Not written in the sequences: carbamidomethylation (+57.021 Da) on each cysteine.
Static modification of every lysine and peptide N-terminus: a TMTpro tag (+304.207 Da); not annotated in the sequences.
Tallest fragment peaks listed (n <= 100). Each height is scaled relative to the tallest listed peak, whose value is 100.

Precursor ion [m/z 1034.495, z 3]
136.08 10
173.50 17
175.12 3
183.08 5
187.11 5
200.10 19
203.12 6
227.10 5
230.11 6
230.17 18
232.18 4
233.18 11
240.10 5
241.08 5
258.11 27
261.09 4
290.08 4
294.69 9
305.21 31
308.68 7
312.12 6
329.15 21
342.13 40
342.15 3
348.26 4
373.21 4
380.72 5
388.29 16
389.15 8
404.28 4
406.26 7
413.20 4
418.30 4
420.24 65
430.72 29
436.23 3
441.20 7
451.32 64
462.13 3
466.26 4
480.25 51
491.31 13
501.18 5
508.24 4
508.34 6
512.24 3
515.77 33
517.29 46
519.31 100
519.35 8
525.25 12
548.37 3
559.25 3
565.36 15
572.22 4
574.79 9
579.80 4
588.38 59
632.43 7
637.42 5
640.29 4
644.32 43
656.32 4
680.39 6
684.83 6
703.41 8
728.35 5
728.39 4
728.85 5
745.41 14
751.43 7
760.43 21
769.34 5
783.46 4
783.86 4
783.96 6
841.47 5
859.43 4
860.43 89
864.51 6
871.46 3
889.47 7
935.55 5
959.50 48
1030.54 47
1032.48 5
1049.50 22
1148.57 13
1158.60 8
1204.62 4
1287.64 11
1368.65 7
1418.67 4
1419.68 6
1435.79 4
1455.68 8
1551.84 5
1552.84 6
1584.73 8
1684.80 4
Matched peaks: 451.32 y1 +K, 588.38 y2 +H, 294.69 y2^2, 703.41 y3 +D, 760.43 y4 +G, 380.72 y4^2, 889.47 y5 +E, 1049.50 y6 +C, 525.25 y6^2, 1148.57 y7 +V, 574.79 y7^2, 656.32 y8^2 +Y, 1368.65 y9 +G, 684.83 y9^2, 1455.68 y10 +S, 728.35 y10^2, 1584.73 y11 +E, 420.24 b1 +D, 519.31 b2 +V, 745.41 b4 +PE, 860.43 b5 +D, 959.50 b6 +V, 1030.54 b7 +A, 1158.60 b8 +Q, 1287.64 b9 +E, 1418.67 b10 +M, 871.46 y5-H2O, 436.23 y5-H2O^2, 1032.48 y6-NH3, 783.86 y11-H2O^2, 491.31 a2, 200.10 internal AQ, 227.10 internal PE, 230.11 internal QE-CO, 240.10 internal QE-H2O, 258.11 internal QE, 261.09 internal EM, 290.08 internal CE, 329.15 internal AQE, 342.13 internal PED, 389.15 internal QEM, 441.20 internal VPED, 462.13 internal CEGD, 512.24 internal PEDVA, 640.29 internal PEDVAQ, 136.08 imm Y, 305.21 whole tag, 728.85 y10^2 13C, 1419.68 b10 13C
Top candidate: DVPEDVAQEMVESGYVCEGDHK
Reliability: high, 99%
Mods: only the fixed ones | Formula: C119[13C]14H207N29[15N]4O47S2 | Intensity explained: 65% | Bonds covered: 20 of 21 | Neutral mass: 3100.463 Da

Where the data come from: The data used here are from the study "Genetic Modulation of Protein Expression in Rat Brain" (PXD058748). The specimen is from Rattus norvegicus. Experimental condition: material: whole brain. Peptides were produced with trypsin as the protease. Instrument: Orbitrap Fusion, HCD.